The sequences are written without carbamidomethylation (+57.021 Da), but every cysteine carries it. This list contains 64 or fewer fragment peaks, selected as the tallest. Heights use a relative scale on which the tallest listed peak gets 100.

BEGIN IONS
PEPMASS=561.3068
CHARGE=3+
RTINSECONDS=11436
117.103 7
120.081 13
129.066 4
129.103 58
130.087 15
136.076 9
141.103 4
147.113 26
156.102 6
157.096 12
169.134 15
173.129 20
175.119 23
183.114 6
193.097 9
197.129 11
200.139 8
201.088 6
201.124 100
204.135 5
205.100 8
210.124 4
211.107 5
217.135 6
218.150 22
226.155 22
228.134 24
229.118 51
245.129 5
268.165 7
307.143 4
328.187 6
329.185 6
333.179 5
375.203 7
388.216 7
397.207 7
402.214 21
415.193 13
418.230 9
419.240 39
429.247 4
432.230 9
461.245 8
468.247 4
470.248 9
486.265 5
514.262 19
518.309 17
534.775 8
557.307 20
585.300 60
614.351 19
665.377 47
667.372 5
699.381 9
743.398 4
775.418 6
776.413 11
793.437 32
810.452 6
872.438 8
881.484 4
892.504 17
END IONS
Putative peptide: REEVAPKEEPVAEAK
Match confidence: 90%
Mods: none
Formula: C72H120N20O26
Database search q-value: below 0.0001
Taxon: Felis catus
Precursor neutral mass: 1680.899 Da
Stretches of unproven order: R1-E3, P6-K7, P10-V11, A12-E13
Fragment assignments: 129.10 = y1-H2O | 130.09 = y1-NH3 | 147.11 = y1 | 200.14 = y2-H2O | 201.12 = y2-NH3 | 218.15 = y2 | 268.17 = int VAP | 329.19 = y3-H2O | 397.21 = int EVAP | 415.19 = b3 | 418.23 = y4 | 461.25 = b8-H2O++ | 468.25 = int PVAEA | 470.25 = b8++ | 486.27 = a4 | 514.26 = b4 | 534.78 = b9++ | 557.31 = a5 | 585.30 = b5 | 614.35 = y6 | 743.40 = y7 | 810.45 = b7 | 872.44 = y8

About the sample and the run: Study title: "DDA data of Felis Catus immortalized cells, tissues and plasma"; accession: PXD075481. The sample under study is from Felis catus. Conditions of this sample: material: brain tissue; health: healthy. Protein cleavage by trypsin. Instrument: Q Exactive HF; fragmentation: HCD.